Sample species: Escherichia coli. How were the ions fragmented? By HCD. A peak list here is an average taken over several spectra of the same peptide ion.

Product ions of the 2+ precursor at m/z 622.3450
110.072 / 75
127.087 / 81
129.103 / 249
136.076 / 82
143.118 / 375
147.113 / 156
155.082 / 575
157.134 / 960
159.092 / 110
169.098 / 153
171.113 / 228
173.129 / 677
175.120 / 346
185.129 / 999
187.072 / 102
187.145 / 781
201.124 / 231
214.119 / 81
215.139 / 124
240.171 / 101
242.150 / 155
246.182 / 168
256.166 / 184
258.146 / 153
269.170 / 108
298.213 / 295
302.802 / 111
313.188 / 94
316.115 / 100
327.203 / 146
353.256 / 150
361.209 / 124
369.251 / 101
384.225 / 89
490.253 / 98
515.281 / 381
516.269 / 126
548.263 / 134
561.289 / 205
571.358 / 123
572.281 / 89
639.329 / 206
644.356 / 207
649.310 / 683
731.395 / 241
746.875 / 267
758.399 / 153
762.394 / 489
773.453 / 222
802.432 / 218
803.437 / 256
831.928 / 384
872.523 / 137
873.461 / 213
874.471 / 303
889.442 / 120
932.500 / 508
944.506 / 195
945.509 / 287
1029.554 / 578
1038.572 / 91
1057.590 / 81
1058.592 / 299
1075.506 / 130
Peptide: TIPGLITNMQR [99%]
Chemical formula: C53H94N16O16S
Calculated monoisotopic mass: 1242.6754 Da
Share of listed intensity explained: 25%
Backbone bonds with an ion: 6 of 10
Order not fixed by the main ion series: T1-I2, G4-L5, N8-Q10
Peak assignments:
y1 175.120
y4 548.263
y5 649.310
y6 762.394
y8 932.500
y9 1029.554
y9++ 515.281
b2 215.139
a2 187.145